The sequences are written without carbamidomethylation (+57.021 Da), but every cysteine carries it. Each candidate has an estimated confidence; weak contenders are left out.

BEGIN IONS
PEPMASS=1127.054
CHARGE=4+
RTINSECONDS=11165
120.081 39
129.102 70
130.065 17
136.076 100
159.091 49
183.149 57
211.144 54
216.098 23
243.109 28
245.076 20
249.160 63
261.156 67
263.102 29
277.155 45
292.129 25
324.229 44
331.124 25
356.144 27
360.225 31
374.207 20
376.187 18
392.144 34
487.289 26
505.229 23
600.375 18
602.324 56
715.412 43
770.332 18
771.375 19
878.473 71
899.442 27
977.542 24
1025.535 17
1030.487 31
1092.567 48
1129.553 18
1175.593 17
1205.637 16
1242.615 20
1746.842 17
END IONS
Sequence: YLPILSASSDQMVIFDEIYQEGMKPEEWIDVYLNQVNK
Estimated probability: 90%
Formula: C205H310N46O64S2
Theoretical neutral mass: 4504.1858 Da
Intensity explained: 85%
Bonds covered: 12 of 37
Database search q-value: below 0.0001
Protein match: Conjugal transfer protein (pilX4, B1VJ47)
Neutral mass: 4504.187 Da
Residues the ladder does not order: Y1-L2, S6-Q11, M12-I29, N34-Q35, N37-K38
Identified fragments:
120.081,imm. F
129.102,y1-H2O
136.076,imm. Y
159.091,imm. W
183.149,LP-CO internal
211.144,LP internal
243.109,NQ internal
245.076,DE internal
249.160,a2
261.156,y2
263.102,FD internal
277.155,b2
292.129,YQ internal
324.229,LPI internal
331.124,SDQ internal
356.144,PEE internal
360.225,y3
374.207,b3
376.187,IFD internal
392.144,FDE internal
487.289,b4
505.229,IFDE internal
600.375,b5
602.324,y5
715.412,y6
770.332,PEEWID internal
878.473,y7
977.542,y8
1092.567,y9
1175.593,b11

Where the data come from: Species in the dataset: Candida albicans and Proteus mirabilis HI4320. Conditions of this sample: strain: HI4320; medium: KBM cell culture medium; treatment: none (unconditioned medium); time: 5 h. enzyme=trypsin. Mass spectrometer used: Q Exactive HF.